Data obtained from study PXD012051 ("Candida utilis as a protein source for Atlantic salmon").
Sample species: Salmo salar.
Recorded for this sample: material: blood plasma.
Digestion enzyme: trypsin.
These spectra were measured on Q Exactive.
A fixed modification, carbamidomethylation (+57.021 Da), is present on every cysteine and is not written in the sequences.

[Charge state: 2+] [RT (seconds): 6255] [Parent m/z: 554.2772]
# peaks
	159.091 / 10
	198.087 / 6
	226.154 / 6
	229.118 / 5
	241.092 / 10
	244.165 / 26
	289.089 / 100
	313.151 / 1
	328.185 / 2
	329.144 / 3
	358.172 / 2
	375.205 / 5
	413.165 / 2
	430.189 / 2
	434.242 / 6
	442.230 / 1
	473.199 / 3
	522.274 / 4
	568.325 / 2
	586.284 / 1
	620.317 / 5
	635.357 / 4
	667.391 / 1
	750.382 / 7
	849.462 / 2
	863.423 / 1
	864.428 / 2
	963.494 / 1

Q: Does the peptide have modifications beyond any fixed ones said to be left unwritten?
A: The answer is yes: carbamylation on the N-terminus.

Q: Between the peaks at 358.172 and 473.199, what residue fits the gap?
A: The gap amounts to 115.027; the matching residue is aspartate (D) at residue mass 115.027.

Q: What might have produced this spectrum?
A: [+43.0058]-TNVDIFMPK 90%

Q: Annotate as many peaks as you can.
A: 226.154 -> y2-H2O, 241.092 -> b2-H2O, 244.165 -> y2, 328.185 -> internal VDI, 329.144 -> internal NVD, 358.172 -> b3, 375.205 -> y3, 442.230 -> internal NVDI, 473.199 -> b4, 522.274 -> y4, 586.284 -> b5, 635.357 -> y5, 750.382 -> y6, 963.494 -> y8

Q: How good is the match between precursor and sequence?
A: That is an error of -2.9 ppm, since the calculated m/z is 554.2788.